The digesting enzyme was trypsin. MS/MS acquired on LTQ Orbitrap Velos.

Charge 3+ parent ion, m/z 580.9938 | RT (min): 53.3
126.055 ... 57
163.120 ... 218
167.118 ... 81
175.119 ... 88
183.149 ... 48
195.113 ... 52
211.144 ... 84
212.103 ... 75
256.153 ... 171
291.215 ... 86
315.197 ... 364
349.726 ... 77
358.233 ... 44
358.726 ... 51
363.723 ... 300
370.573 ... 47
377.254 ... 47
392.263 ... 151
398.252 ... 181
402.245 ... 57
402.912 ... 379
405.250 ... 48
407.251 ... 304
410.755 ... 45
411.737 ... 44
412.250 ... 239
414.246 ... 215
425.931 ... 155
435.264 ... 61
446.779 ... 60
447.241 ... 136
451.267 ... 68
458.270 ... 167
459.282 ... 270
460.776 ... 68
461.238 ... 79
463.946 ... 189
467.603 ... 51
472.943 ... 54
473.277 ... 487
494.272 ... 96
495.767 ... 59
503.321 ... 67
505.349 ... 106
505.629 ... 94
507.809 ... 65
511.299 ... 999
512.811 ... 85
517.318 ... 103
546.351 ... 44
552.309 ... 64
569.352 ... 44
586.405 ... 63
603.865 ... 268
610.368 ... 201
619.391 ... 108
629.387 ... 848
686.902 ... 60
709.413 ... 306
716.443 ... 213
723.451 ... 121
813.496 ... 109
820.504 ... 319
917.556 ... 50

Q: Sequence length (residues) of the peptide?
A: The peptide is 13 residues long.

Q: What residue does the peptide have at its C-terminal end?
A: Arginine (R).

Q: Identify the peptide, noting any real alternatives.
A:
1. [+144.1021]-K[+144.1021]ET[+79.9663]PPPLVPPAAR [0.99]

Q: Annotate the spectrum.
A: 175.119: y1, 414.246: y4, 511.299: y5, 256.153: y5²⁺, 610.368: y6, 723.451: y7, 820.504: y8, 410.755: y8²⁺, 917.556: y9, 459.282: y9²⁺, 507.809: y10²⁺, 546.351: b2, 461.238: b5²⁺, 494.272: y5-NH3, 402.245: y8-NH3²⁺, 629.387: b3-H3PO4, 315.197: b3-H3PO4²⁺, 363.723: b4-H3PO4²⁺, 412.250: b5-H3PO4²⁺, 460.776: b6-H3PO4²⁺, 517.318: b7-H3PO4²⁺, 167.118: PP-CO internal, 183.149: PL-CO internal, 195.113: PP internal, 211.144: PL internal, 405.250: PPPL internal

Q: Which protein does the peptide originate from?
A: Methylosome protein WDR77 (WDR77, Q9BQA1), residues 3 to 15.